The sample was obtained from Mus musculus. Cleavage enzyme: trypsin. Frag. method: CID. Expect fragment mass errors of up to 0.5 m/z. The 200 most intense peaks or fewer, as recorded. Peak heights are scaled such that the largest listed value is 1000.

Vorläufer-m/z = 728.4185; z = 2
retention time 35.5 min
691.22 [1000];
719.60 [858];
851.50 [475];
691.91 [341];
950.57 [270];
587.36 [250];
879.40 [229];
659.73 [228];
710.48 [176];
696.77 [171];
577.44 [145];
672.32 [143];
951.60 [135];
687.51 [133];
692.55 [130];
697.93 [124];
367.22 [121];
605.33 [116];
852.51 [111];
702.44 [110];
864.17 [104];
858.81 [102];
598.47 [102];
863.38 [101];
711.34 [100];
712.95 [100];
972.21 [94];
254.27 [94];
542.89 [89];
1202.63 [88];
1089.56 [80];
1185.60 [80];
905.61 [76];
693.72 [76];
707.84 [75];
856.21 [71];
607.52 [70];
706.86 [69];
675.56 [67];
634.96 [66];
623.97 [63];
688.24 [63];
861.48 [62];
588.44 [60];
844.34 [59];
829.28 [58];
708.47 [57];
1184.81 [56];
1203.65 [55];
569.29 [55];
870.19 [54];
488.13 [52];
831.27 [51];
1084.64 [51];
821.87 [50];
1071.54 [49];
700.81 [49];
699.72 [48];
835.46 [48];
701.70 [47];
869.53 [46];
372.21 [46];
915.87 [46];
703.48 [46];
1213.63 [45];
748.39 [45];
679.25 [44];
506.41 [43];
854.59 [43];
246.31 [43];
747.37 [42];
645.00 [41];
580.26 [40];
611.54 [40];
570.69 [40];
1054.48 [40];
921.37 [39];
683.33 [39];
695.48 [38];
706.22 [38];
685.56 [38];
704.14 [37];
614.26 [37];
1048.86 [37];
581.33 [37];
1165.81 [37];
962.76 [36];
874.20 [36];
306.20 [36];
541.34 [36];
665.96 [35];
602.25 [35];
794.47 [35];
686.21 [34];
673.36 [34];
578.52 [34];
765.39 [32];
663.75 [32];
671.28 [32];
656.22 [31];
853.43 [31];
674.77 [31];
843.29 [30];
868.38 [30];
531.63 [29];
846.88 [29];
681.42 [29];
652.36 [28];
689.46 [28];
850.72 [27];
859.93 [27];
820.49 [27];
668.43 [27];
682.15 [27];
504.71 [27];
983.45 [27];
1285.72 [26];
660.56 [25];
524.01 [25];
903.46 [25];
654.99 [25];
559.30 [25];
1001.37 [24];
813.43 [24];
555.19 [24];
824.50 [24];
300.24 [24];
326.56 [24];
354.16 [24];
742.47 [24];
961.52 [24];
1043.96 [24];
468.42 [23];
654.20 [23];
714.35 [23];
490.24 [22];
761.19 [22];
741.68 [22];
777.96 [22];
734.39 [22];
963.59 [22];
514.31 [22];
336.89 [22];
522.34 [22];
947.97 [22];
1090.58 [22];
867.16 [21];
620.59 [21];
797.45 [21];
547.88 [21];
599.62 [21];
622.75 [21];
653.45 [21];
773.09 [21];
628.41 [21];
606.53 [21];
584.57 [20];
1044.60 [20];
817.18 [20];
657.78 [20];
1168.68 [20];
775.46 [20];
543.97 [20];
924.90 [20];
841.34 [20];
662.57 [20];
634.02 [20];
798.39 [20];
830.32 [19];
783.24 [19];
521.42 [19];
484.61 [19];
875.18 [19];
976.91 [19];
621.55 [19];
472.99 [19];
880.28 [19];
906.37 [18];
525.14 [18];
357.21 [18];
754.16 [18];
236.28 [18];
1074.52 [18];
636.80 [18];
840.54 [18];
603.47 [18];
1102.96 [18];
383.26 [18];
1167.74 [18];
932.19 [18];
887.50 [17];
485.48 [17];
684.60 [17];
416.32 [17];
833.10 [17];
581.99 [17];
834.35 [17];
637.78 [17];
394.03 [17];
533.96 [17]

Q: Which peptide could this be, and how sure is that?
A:
1. ELEK[Label:13C(6)]VC[Carbamidomethyl]NPIITK[Label:13C(6)], 0.99

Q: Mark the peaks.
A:
y2	254.27
b3-H2O	354.16
y3	367.22
b3	372.21
y9²⁺	542.89
y5	577.44
y5+i	578.52
b5-H2O	587.36
y10-H2O²⁺	598.47
b5	605.33
b5+i	606.53
y6	691.22
p-H2O²⁺	719.60
b6-H2O	747.37
b6-NH3	748.39
b6	765.39
y7	851.50
y7+i	852.51
b7	879.40
b7+i	880.28
y8	950.57
y8+i	951.60
b9-H2O	1071.54
y9	1084.64
b9	1089.56
b9+i	1090.58
b10-NH3	1185.60
b10	1202.63
b10+i	1203.65
b11-H2O	1285.72

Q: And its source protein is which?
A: Heat shock cognate 71 kDa protein (Hspa8, P63017), residues 598 to 609.

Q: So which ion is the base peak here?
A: m/z 691.22 is assigned as y6, that is, the last 6 residues (NPIITK), charge 1+.